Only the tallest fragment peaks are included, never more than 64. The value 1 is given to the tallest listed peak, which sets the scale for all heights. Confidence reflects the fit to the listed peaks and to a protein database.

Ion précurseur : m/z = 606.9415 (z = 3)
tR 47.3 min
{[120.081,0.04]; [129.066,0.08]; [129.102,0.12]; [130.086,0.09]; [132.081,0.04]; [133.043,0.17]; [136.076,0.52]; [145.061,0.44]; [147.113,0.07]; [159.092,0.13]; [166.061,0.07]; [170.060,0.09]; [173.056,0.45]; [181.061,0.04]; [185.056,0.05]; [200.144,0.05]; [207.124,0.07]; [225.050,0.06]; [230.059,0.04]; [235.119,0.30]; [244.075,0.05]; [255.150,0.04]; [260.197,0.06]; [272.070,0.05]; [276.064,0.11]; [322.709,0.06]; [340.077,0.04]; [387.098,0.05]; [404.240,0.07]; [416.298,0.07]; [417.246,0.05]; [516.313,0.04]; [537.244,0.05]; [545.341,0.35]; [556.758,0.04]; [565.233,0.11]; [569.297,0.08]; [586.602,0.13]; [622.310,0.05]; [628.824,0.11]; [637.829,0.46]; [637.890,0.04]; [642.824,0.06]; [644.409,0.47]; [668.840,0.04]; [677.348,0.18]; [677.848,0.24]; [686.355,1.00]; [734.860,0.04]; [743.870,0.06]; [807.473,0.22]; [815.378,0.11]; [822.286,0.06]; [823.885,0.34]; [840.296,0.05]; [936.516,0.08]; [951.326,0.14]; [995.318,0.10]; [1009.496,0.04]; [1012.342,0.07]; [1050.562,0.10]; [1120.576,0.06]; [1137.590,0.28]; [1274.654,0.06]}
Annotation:
686.355 → y(11)(2+)
136.076 → Imm-Y
644.409 → y(5)
637.829 → y(10)(2+)
173.056 → b(1)
145.061 → a(1)
545.341 → y(4)
823.885 → y(13)(2+)
235.119 → int(PH)
1137.590 → y(9)
677.848 → y(11)-NH3(2+)
807.473 → y(6)
677.348 → y(11)-H2O(2+)
133.043 → Imm-C(cam)
129.102 → y(1)-H2O
276.064 → int(C[Carbamidomethyl]D)
565.233 → int(PHSNE)
815.378 → y(13)-NH3(2+)
628.824 → y(10)-H2O(2+)
1050.562 → y(8)
995.318 → b(8)-NH3
130.086 → y(1)-NH3
569.297 → y(9)(2+)
936.516 → y(7)
416.298 → y(3)
147.113 → y(1)
404.240 → y(6)(2+)
1012.342 → b(8)
207.124 → int(PH-CO)
743.870 → y(12)(2+)
260.197 → y(2)
1274.654 → y(10)
322.709 → y(5)(2+)
734.860 → y(12)-H2O(2+)
Putative peptide: [Carbamyl]-EC[Carbamidomethyl]DPHSNEYVERLK (fairly high)
Mods: carbamylation on the N-terminus and carbamidomethylation on C2; Molecular formula: C75H115N23O28S; Monoisotopic mass: 1817.8003 Da; Precursor mass error: +1.3 ppm; Matched intensity: 80%; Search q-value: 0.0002; Source protein: Eukaryotic translation initiation factor 3 subunit C (LOC113503061, A0A7E5WK01); Residues: 438-451; Protein's organism: Trichoplusia ni; Measured neutral mass: 1817.803 Da

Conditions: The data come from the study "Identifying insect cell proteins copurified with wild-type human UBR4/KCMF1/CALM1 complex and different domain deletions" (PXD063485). Origin (species): Trichoplusia ni. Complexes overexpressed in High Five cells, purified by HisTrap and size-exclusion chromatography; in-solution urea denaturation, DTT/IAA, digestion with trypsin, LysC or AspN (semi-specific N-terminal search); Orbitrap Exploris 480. The sample: strain: High Five cells; material: purified recombinant human UBR4/KCMF1/CALM1 complex with copurified insect proteins; extract: HisTrap affinity and size-exclusion purification. Cleaved with trypsin. Peptides were fragmented with HCD and the spectra were recorded on Orbitrap Exploris 480.